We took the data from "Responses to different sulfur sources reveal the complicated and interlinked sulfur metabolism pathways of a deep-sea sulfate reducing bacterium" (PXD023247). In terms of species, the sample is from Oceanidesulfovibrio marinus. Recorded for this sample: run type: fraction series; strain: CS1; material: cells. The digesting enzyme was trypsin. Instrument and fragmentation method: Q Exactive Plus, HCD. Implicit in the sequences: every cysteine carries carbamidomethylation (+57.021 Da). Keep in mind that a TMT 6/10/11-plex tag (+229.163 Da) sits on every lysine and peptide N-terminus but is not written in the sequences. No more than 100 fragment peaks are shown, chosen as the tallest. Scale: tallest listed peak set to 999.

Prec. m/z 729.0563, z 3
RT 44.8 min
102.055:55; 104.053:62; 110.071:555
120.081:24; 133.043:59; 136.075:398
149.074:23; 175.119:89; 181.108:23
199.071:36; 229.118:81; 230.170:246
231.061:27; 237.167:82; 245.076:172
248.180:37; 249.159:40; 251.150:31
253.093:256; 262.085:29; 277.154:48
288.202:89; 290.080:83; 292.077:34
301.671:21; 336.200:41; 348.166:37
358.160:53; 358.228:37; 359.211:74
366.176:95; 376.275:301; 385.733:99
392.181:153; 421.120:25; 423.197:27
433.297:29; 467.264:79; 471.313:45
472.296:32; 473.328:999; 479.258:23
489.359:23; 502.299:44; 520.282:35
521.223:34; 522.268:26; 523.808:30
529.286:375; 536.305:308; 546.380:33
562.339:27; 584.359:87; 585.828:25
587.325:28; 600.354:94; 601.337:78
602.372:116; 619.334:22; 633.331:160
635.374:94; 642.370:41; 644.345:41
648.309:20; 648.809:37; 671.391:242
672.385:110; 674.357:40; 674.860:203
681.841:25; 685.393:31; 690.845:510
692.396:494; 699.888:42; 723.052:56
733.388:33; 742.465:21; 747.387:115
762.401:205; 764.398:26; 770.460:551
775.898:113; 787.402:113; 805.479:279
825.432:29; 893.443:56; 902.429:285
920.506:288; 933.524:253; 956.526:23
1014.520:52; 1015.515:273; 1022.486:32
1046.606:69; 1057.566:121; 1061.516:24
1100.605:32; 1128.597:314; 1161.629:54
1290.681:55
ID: EIEAN[+0.9840]DLIHDLGVCK [high, 99%]
Calculated mass: 2184.1502 Da; Precursor neutral mass: 2184.147 Da
Explained peaks:
376.275  y1
536.305  y2
635.374  y3
692.396  y4
805.479  y5
920.506  y6
1057.566  y7
529.286  y7^2
585.828  y8^2
642.370  y9^2
699.888  y10^2
359.211  b1
472.296  b2
601.337  b3
787.402  b5
902.429  b6
1015.515  b7
1128.597  b8
633.331  b9^2
690.845  b10^2
747.387  b11^2
775.898  b12^2
825.432  b13^2
520.282  y7-H2O^2
681.841  b10-H2O^2
1100.605  a8
723.052  prec-H2O^3
229.118  DL internal
231.061  N[+0.9840]D internal
251.150  IH internal
253.093  HD internal
366.176  IHD internal
423.197  HDLG internal
479.258  DLIH internal
102.055  immonium E
110.071  immonium H
133.043  immonium C(cam)
230.170  cleaved tag